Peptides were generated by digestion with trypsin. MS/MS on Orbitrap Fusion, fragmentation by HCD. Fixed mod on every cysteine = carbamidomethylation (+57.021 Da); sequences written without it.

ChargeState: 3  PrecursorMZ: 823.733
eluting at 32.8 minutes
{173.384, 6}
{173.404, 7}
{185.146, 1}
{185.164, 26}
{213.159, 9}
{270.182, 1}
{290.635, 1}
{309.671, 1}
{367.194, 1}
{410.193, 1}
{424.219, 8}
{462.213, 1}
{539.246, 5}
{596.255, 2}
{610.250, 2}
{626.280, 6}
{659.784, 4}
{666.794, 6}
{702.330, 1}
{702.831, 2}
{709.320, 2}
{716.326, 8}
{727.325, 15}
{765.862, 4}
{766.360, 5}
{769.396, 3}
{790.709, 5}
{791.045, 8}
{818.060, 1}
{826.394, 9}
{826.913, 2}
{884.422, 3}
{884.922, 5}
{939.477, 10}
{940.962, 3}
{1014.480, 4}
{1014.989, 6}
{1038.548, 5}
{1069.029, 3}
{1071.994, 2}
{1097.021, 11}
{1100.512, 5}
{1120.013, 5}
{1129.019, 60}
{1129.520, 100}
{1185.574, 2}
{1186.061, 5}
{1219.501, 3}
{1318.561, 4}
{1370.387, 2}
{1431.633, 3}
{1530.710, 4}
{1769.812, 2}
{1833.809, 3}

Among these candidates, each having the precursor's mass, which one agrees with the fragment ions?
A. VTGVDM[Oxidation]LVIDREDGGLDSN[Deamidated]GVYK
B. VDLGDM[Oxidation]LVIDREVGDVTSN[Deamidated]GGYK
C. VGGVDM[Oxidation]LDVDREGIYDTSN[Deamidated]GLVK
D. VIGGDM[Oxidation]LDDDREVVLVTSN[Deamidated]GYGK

D

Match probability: 0.98
Assignments:
367.19  y3
424.22  y4
539.25  y5
626.28  y6
727.33  y7
826.39  y8
939.48  y9
1038.55  y10
769.40  y14(2+)
826.91  y15(2+)
884.42  y16(2+)
940.96  y17(2+)
1014.48  y18(2+)
1071.99  y19(2+)
1100.51  y20(2+)
1129.02  y21(2+)
1185.57  y22(2+)
790.71  y22(3+)
213.16  b2
270.18  b3
666.79  b12(2+)
1431.63  b13
716.33  b13(2+)
1530.71  b14
765.86  b14(2+)
709.32  y7-H2O
1097.02  y21-CH4SO(2+)
1120.01  y21-H2O(2+)
1014.99  b19-NH3(2+)
185.16  a2
818.06  prec-NH3(3+)
766.36  b14(2+) iso1
791.05  y22(3+) iso1
884.92  y16(2+) iso1
1129.52  y21(2+) iso1